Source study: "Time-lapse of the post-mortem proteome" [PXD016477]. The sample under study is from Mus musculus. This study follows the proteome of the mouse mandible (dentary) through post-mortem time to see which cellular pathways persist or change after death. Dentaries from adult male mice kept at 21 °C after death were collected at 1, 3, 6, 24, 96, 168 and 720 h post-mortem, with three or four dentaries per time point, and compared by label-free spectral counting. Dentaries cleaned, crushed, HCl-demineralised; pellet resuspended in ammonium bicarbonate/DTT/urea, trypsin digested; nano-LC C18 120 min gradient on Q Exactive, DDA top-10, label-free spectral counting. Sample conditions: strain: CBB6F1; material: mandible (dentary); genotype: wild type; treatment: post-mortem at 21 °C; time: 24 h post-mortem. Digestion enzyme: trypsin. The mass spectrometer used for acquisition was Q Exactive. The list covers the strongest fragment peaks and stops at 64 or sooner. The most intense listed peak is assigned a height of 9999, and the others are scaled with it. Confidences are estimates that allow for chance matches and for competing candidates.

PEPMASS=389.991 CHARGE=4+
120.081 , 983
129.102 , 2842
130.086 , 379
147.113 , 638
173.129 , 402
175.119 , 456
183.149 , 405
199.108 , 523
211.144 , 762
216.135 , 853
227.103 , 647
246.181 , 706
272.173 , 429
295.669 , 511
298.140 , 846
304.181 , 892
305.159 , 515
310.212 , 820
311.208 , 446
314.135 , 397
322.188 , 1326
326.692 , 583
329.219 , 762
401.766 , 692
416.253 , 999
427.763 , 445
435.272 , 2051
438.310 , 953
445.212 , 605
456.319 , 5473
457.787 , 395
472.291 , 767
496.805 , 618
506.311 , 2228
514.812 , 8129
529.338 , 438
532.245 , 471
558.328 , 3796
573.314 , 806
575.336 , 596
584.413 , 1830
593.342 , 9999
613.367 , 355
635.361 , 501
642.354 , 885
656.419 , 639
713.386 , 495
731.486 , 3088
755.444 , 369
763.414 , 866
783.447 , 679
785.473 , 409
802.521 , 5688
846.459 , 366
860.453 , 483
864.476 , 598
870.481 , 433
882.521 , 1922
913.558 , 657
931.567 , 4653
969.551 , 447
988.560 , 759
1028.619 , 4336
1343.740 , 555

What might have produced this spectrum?
ISKISPEAFKPLVK
Certainty: 99%

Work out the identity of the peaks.
120.081 imm F
129.102 y1-H2O+
130.086 y1-NH3+
147.113 y1+
173.129 a2+
183.149 internal PL-CO
199.108 internal PE-CO
211.144 internal PL
216.135 internal SK
227.103 internal PE
246.181 y2+
298.140 internal PEA
310.212 internal PLV
311.208 b3-H2O+
314.135 internal SPE
329.219 b3+
401.766 y7++
416.253 internal SKIS
438.310 y4-H2O+
445.212 internal PEAF
456.319 y4+
514.812 y9++
529.338 b5+
558.328 y10++
584.413 y5+
731.486 y6+
755.444 b7+
802.521 y7+
913.558 y8-H2O+
931.567 y8+
1028.619 y9+
Apparently also in the isolation window: KKGSSFQTVSALFR (4+, m/z 389.72): y1+ 175.119, y2+ 322.188, y3+ 435.272, y4+ 506.311, y5+ 593.342, b7+ 763.414